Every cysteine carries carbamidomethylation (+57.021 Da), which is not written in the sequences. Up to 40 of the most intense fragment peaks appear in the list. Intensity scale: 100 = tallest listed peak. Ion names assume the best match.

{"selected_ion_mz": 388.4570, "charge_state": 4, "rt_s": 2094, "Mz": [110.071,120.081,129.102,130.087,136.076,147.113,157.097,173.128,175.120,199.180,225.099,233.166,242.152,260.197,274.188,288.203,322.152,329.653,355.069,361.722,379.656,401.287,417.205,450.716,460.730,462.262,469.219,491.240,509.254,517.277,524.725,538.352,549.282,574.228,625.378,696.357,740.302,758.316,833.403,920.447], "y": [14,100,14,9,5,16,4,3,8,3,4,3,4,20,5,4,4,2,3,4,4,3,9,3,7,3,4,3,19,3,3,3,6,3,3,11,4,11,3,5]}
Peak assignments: immonium F 120.081 | immonium H 110.071 | y1 175.120 | y6++ 361.722 | int SH 225.099 | y2 288.203 | b2 242.152 | int PSH 322.152 | y5 625.378 | y4 538.352 | y3 401.287
Assignment: QLHEFSSPSHLLR (firm, 99%)
Calculated mass: 1549.8001 Da
Error: -0.8 ppm
Explained intensity: 45%
Bond coverage: 7 of 12
From protein: Tumor protein 63 (TP63, Q9H3D4)
Location: 606-618
Protein's organism: Homo sapiens
Observed mass: 1549.799 Da

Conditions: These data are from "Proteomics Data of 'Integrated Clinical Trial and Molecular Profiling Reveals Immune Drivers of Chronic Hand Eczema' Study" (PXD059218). The sample derives from Homo sapiens. Sample details: material: skin. Digested with trypsin. Acquisition: HCD on Orbitrap Exploris 480.